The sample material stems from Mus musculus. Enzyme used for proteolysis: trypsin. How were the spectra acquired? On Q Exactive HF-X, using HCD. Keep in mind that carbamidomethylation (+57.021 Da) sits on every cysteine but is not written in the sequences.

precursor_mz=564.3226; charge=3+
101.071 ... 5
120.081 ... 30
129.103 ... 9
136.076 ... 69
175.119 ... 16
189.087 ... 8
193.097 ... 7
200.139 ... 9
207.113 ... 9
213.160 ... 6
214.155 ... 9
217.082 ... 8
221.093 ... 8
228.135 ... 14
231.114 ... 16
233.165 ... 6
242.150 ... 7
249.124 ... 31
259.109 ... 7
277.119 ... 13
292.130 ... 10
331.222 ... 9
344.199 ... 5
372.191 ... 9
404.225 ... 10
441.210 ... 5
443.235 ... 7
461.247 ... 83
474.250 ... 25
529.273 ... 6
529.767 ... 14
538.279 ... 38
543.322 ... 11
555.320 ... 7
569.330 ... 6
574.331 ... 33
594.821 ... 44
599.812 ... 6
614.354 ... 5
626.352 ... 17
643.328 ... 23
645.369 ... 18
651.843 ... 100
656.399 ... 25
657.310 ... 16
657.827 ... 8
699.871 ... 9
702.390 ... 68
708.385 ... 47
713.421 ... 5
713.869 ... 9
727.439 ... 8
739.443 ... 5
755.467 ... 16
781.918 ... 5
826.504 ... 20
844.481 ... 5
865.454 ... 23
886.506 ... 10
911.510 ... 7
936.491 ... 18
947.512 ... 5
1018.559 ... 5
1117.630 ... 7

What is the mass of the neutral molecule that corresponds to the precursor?
The value is 1689.946 Da, the product of (m/z − 1.00728) and 3.

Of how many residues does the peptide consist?
Peptide length = 16 residues.

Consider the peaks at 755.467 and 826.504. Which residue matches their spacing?
The two peaks differ by 71.037; this matches alanine (A), residue mass 71.037.

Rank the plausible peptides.
* SKDIVLVAYGALGTQR, probability 99%

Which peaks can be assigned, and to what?
y1	175.119
y3	404.225
y4	461.247
y5	574.331
y6	645.369
y7	702.390
y8	865.454
y9	936.491
b6	656.399
b7	755.467
b8	826.504
b11	1117.630
y4-H2O	443.235
GAL internal	242.150
AYG internal	292.130
imm. Q	101.071
imm. Y	136.076

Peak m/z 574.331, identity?
The ion at m/z 574.331 is y5, corresponding to the last 5 residues (LGTQR), charge 1+.

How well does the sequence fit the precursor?
Compared with the calculated m/z (564.3211), the error amounts to +2.7 ppm.